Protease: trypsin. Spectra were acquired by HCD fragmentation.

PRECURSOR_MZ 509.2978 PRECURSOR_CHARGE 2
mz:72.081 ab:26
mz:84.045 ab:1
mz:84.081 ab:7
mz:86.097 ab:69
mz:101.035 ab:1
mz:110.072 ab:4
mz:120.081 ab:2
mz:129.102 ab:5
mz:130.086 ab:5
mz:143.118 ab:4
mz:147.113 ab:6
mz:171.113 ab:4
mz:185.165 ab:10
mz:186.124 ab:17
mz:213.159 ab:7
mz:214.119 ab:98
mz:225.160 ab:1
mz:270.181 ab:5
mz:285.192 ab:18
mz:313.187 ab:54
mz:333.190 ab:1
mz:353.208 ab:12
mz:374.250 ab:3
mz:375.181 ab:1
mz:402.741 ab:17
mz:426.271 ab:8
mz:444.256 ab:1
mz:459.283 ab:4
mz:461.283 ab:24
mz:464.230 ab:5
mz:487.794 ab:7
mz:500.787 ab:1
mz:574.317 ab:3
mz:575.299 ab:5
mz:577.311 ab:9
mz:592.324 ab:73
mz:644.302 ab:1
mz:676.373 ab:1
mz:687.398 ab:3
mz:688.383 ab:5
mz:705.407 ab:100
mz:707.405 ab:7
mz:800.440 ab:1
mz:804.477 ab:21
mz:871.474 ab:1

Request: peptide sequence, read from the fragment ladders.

The precursor at m/z 509.2978, charge 2+, has a neutral mass of 1016.581 Da.

We read the y series from the C-terminus, starting from water plus a proton (19.018):
y1 147.113: +128.095 = K
y3 374.250: +227.137 = a gap consistent with A + R, or L/I + N, or Q + V
y4 461.283: +87.033 = S
y5 592.324: +131.041 = M
y6 705.407: +113.083 = L/I
y7 804.477: +99.070 = V
From the last y ion up to MH+: 213.11 = a gap consistent with G + R, or N + V

Stepping through the b ions from the N-terminus, beginning from a proton (1.007):
b1 101.035: +100.028 = G with the terminal +43.01
b2 214.119: +113.084 = L/I
b3 313.187: +99.068 = V
b4 426.271: +113.084 = L/I
b 800.440: +374.169 = a gap, not read here
b 871.474: +71.034 = A
The last b ion falls 128.10 short of MH+ minus water, which corresponds to K

Across the two ladders, b 800.440 to the complement of y 374.250: 156.09 = R

The matching peptide is [Carbamyl]-GLVLMSRAK; 1016.580 Da is its calculated mass. Telling L from I takes more than these masses.

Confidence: 0.99
Matched peaks: 72.081 = V immonium | 84.081 = K-NH3 immonium | 86.097 = L/I immonium | 101.035 = b1 | 129.102 = y1-H2O | 130.086 = y1-NH3 | 147.113 = y1 | 185.165 = int(LV-CO) | 186.124 = a2 | 213.159 = int(LV) | 214.119 = b2 | 285.192 = a3 | 313.187 = b3 | 353.208 = y6²⁺ | 374.250 = y3 | 375.181 = int(MSR) | 402.741 = y7²⁺ | 426.271 = b4 | 444.256 = y4-NH3 | 459.283 = y8²⁺ | 461.283 = y4 | 500.787 = precursor-NH3²⁺ | 574.317 = y5-H2O | 575.299 = y5-NH3 | 592.324 = y5 | 687.398 = y6-H2O | 688.383 = y6-NH3 | 705.407 = y6 | 800.440 = b7 | 804.477 = y7 | 871.474 = b8